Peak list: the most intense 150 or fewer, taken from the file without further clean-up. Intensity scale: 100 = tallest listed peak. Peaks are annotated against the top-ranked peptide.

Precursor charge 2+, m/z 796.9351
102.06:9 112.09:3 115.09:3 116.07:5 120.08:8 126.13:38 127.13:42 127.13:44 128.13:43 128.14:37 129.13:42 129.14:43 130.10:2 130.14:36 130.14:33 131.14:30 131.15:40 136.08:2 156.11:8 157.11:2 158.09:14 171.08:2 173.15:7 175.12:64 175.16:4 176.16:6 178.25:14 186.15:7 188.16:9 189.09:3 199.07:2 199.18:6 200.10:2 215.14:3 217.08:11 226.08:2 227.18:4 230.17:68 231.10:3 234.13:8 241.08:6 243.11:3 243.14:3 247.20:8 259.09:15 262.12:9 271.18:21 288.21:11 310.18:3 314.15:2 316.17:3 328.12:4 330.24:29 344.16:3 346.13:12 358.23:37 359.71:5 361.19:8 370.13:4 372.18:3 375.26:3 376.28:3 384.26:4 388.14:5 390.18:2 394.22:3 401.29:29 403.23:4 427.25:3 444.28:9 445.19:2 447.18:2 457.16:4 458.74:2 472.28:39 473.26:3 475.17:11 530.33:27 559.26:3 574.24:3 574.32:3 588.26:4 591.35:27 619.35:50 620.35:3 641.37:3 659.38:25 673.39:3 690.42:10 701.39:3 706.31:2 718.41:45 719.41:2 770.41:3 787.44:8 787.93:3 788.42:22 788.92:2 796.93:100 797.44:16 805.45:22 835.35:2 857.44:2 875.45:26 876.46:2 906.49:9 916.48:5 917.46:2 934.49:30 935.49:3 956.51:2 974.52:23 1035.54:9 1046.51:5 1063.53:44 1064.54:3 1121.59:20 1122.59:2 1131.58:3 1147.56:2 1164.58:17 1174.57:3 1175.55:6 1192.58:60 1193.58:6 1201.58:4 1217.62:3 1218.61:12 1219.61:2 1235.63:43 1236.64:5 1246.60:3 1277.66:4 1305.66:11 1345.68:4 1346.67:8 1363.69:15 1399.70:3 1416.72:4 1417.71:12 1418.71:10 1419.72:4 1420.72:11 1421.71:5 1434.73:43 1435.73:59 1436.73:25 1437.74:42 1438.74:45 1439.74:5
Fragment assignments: 175.12 is y1; 288.21 is y2; 401.29 is y3; 530.33 is y4; 659.38 is y5; 788.42 is y6; 875.45 is y7; 974.52 is y8; 1121.59 is y9; 1235.63 is y10; 358.23 is b1; 472.28 is b2; 619.35 is b3; 718.41 is b4; 805.45 is b5; 934.49 is b6; 1063.53 is b7; 1192.58 is b8; 1305.66 is b9; 157.11 is y1-H2O; 158.09 is y1-NH3; 271.18 is y2-NH3; 384.26 is y3-NH3; 641.37 is y5-H2O; 770.41 is y6-H2O; 857.44 is y7-H2O; 956.51 is y8-H2O; 1217.62 is y10-H2O; 1218.61 is y10-NH3; 701.39 is b4-NH3; 787.44 is b5-H2O; 916.48 is b6-H2O; 917.46 is b6-NH3; 1046.51 is b7-NH3; 1174.57 is b8-H2O; 1175.55 is b8-NH3; 330.24 is a1; 444.28 is a2; 591.35 is a3; 690.42 is a4; 906.49 is a6; 1035.54 is a7; 1164.58 is a8; 1277.66 is a9; 796.93 is parent 2+; 189.09 is int. SE-CO; 199.07 is int. SE-H2O; 199.18 is int. IL-CO; 215.14 is int. EI-CO; 217.08 is int. SE; 227.18 is int. IL; 231.10 is int. EE-CO; 234.13 is int. NF-CO; 241.08 is int. EE-H2O; 243.14 is int. EI; 259.09 is int. EE; 262.12 is int. NF; 328.12 is int. SEE-H2O; 346.13 is int. SEE; 361.19 is int. NFV; 370.13 is int. EEE-H2O; 372.18 is int. EEI; 388.14 is int. EEE; 445.19 is int. VSEE; 475.17 is int. SEEE; 102.06 is E immonium; 112.09 is R-NH3 immonium; 120.08 is F immonium; 230.17 is tag ion; 126.13 is tag reporter; 127.13 is tag reporter; 127.13 is tag reporter; 128.13 is tag reporter; 128.14 is tag reporter; 129.13 is tag reporter; 129.14 is tag reporter; 130.14 is tag reporter; 130.14 is tag reporter; 131.14 is tag reporter; 131.15 is tag reporter; 620.35 is b3 isotope; 719.41 is b4 isotope; 797.44 is parent 2+ isotope; 876.46 is y7 isotope; 935.49 is b6 isotope; 1064.54 is b7 isotope; 1122.59 is y9 isotope; 1193.58 is b8 isotope; 1219.61 is y10-NH3 isotope; 1236.64 is y10 isotope
ID: (tmt)-QNFVSEEEILR (0.99)
Mods: a TMT 6/10/11-plex tag on the N-terminus
Molecular formula: C67[13C]4H114N17[15N]O23
Calculated mass: 1591.8409 Da
Precursor error: +9.3 ppm
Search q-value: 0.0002
Source protein: Type II secretion system protein E (Dhaf_3555, B8FQB2)
Residues: 46-56
Precursor neutral mass: 1591.856 Da

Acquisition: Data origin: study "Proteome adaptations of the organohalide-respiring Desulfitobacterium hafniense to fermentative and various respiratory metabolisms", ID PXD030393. Sample organism: Desulfitobacterium hafniense DCB-2. Sample conditions: strain: DCB-2; material: cells; extract: OFF-Gel peptide fraction; fraction: 01. The digestion used trypsin. Peptides were fragmented with HCD and the spectra were recorded on Orbitrap Fusion Lumos.